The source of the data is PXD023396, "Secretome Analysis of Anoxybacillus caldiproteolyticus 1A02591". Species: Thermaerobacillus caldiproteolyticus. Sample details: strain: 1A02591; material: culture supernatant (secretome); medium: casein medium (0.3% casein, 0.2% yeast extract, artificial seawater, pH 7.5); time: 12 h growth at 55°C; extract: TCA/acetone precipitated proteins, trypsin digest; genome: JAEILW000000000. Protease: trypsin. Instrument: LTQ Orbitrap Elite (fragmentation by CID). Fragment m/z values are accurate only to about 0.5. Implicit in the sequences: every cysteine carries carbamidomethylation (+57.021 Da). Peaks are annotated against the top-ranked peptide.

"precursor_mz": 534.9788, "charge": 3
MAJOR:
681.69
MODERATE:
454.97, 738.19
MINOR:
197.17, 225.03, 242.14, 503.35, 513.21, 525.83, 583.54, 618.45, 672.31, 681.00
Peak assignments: y4 at 503.35, y12++ at 681.69, y12+++ at 454.97, y13++ at 738.19, b2 at 242.14
First choice: KIPVFTGELDSLKR - 0.90
Modified residues: none | Formula: C73H123N19O21 | Bonds covered: 3 of 13 | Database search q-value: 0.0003 | Neutral mass: 1601.915 Da | Order not fixed by the main ion series: P3-D10, S11-R14